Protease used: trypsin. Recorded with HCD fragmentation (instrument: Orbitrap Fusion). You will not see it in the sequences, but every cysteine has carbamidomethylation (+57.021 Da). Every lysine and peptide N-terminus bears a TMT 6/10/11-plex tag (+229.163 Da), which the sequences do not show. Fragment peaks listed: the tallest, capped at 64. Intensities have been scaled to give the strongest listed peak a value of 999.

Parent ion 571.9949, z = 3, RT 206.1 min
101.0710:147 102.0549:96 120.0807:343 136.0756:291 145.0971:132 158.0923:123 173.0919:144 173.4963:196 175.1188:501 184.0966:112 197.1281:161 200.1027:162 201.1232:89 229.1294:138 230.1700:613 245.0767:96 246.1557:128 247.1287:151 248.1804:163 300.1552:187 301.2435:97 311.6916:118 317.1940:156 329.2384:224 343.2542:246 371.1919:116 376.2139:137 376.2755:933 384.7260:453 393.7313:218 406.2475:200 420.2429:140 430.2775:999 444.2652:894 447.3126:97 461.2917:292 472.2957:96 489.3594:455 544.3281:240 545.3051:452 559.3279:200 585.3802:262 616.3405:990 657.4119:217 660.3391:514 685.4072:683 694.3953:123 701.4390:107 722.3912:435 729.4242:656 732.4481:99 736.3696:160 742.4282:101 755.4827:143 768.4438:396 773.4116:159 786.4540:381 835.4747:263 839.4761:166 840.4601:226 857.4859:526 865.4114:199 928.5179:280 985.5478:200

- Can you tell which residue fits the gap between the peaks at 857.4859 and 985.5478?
  The gap amounts to 128.0619; the matching residue is glutamine (Q) at residue mass 128.0586.

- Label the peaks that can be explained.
  * 430.2775 = y4
* 616.3405 = y6
* 444.2652 = b2
* 685.4072 = b4
* 729.4242 = y7
* 230.1700 = whole tag
* 857.4859 = b6
* 175.1188 = y1
* 545.3051 = y5
* 768.4438 = b5-H2O
* 786.4540 = b5
* 928.5179 = y9
* 544.3281 = a3
* 840.4601 = b6-NH3
* 329.2384 = b1
* 657.4119 = a4
* 985.5478 = b7
* 300.1552 = int. LAD
* 839.4761 = b6-H2O
* 200.1027 = int. AQ
* 317.1940 = y3
* 101.0710 = imm Q
* 173.0919 = int. TA
* 420.2429 = y8-H2O^2
* 229.1294 = y2-NH3
* 145.0971 = int. TA-CO
* 246.1557 = y2
* 158.0923 = y1-NH3
* 371.1919 = int. ADLA
* 301.2435 = a1

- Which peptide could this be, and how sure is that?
  1) VDQLTAQLADLAAR [99%]

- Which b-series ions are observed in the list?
  b1, b2, b4, b5, b6 and b7.

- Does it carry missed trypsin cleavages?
  No missed cleavages.

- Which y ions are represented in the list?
  y1, y2, y3, y4, y5, y6, y7 and y9.